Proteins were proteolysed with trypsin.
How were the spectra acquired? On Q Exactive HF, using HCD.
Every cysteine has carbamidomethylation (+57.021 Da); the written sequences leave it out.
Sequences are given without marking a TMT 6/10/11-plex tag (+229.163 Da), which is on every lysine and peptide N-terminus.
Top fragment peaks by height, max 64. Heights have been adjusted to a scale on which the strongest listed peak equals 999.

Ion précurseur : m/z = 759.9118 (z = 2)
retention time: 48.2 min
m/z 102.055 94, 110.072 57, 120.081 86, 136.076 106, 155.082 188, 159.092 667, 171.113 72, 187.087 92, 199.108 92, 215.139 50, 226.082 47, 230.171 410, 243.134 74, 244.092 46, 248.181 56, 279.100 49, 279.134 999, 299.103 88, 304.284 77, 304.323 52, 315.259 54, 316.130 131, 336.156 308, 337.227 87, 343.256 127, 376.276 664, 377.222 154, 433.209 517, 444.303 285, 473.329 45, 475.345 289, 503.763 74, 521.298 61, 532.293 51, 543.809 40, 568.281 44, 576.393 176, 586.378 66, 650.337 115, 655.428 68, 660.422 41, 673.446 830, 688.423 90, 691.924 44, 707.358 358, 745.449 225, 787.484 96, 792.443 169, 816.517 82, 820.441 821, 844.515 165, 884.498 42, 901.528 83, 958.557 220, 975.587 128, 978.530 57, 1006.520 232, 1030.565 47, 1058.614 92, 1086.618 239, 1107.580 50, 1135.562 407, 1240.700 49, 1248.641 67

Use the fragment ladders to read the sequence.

For precursor m/z 759.9118 and charge 2+: neutral mass 1517.809 Da.

y-ion ladder, read starting at the C-terminus, from H2O plus a proton (19.018):
y2 279.134: +260.116 = tentatively L/I + M(+15.99), or P + Y, order unknown
y3 336.156: +57.022 = G
y4 433.209: +97.053 = P
Going from the last y ion to the whole peptide (MH+): 1085.61 = a gap that this step does not resolve

b ladder (N-terminus first), start = proton (1.007):
b1 343.256: +342.249 = L/I with the terminal +229.16
b2 444.303: +101.047 = T
b4 688.423: +244.120 = tentatively F + P, or L/I + M, order unknown
b5 745.449: +57.026 = G
b6 844.515: +99.066 = V
b7 958.557: +114.042 = N
b8 1086.618: +128.061 = Q
b10 1240.700: +154.082 = tentatively G + P, order unknown
Step from the last b ion to MH+ less water: 260.11 = tentatively L/I + M(+15.99), or P + Y, order unknown

Together the steps give LT<244.120>GVNQPG<260.116>, with each open stretch written as its mass. Mass does not tell L from I, so L stands for either.

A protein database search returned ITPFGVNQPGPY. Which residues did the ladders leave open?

244.120 Da is PF, whose residues add up to 244.121.
260.116 Da is PY, whose residues add up to 260.116.
Whole peptide: calculated 1517.808 Da, measured 1517.809.

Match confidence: 99%
Fragment annotation:
  120.081 imm F
  136.076 imm Y
  230.171 intact tag
  279.134 y2
  315.259 a1
  336.156 y3
  343.256 b1
  433.209 y4
  444.303 b2
  688.423 b4
  745.449 b5
  816.517 a6
  844.515 b6
  958.557 b7
  1086.618 b8
  1240.700 b10